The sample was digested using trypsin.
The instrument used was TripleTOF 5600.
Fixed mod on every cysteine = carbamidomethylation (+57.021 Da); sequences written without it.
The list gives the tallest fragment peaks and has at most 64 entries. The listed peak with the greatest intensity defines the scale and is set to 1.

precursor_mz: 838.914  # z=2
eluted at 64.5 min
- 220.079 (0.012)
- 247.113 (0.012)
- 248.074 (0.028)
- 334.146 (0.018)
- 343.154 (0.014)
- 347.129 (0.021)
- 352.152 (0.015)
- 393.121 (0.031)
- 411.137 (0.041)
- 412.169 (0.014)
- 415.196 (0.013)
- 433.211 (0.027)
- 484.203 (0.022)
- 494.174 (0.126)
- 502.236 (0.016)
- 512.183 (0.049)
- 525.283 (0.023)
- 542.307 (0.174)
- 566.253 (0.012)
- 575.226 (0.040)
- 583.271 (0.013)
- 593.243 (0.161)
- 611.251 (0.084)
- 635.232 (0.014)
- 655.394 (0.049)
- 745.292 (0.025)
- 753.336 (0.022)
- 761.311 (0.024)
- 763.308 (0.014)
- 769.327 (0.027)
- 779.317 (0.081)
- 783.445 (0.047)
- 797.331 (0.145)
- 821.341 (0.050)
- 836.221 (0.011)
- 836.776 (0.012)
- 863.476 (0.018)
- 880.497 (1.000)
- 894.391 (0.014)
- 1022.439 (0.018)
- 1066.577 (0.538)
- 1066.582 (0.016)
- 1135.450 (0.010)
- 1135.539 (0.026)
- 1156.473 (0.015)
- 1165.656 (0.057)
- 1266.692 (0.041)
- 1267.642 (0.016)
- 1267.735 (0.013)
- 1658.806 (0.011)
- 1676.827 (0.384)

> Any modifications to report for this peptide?
No modifications to list.

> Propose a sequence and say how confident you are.
CSYTVWPGALPGGGVR
Confidence: almost certain, 99%

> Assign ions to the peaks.
y6 542.307; y7 655.394; y9 783.445; y10 880.497; y11 1066.577; y12 1165.656; y13 1266.692; b2 248.074; b3 411.137; b4 512.183; b5 611.251; b6 797.331; b7 894.391; b9 1022.439; b10 1135.539; y6-NH3 525.283; y10-NH3 863.476; b3-H2O 393.121; b4-H2O 494.174; b5-H2O 593.243; b6-H2O 779.317; a2 220.079; parent 1676.827; internal SYT 352.152

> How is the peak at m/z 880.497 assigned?
Ion y10 is the peak at m/z 880.497: the last 10 residues (PGALPGGGVR), charge 1+.

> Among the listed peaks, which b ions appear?
b2, b3, b4, b5, b6, b7, b9 and b10.

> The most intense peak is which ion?
The peak at m/z 880.497 belongs to y10, i.e. the last 10 residues (PGALPGGGVR), charge 1+.

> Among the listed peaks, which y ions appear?
y6, y7, y9, y10, y11, y12 and y13.